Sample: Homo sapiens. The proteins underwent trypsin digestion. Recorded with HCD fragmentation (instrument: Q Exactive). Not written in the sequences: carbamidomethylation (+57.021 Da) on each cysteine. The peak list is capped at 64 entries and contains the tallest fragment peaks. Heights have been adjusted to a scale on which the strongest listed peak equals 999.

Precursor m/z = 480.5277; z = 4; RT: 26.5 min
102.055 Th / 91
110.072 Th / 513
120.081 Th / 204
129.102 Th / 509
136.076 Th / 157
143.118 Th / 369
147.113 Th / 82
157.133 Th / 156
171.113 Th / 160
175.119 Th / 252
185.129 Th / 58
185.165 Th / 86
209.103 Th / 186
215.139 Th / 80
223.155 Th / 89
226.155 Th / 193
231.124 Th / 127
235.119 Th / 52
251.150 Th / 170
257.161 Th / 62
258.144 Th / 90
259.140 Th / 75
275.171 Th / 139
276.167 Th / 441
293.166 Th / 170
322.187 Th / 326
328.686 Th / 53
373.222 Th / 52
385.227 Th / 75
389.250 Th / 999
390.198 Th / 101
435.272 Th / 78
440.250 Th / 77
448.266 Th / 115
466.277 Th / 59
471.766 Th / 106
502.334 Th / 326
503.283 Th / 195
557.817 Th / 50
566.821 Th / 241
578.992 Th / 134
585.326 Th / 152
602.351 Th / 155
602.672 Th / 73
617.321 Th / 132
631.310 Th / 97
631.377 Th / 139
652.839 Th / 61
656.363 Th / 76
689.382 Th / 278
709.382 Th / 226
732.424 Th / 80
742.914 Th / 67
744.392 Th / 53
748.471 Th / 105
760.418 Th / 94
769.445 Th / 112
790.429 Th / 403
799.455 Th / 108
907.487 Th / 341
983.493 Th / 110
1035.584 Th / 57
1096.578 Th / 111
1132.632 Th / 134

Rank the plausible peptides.
  LAHLSKHPKFEEILTR | 0.99

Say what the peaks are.
175.119 y1 +R | 276.167 y2 +T | 389.250 y3 +L | 502.334 y4 +I | 631.377 y5 +E | 760.418 y6 +E | 907.487 y7 +F | 1035.584 y8 +K | 1132.632 y9 +P | 566.821 y9^2 | 742.914 y12^2 +SKH | 799.455 y13^2 +L | 578.992 y14^3 +H | 602.672 y15^3 +A | 185.129 b2 +LA | 322.187 b3 +H | 435.272 b4 +L | 709.382 b12^2 | 259.140 y2-NH3 | 557.817 y9-H2O^2 | 769.445 b7-H2O | 385.227 b7-H2O^2 | 157.133 a2 | 209.103 internal AH | 215.139 internal LT | 223.155 internal HL-CO | 226.155 internal PK | 235.119 internal HP | 251.150 internal HL | 373.222 internal PKF | 466.277 internal HLSK | 631.310 internal PKFEE | 744.392 internal PKFEEI | 102.055 immonium E | 110.072 immonium H | 120.081 immonium F

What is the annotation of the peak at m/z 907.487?
m/z 907.487 is y7: the last 7 residues (FEEILTR), charge 1+.

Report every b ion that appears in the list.
b2, b3, b4 and b12.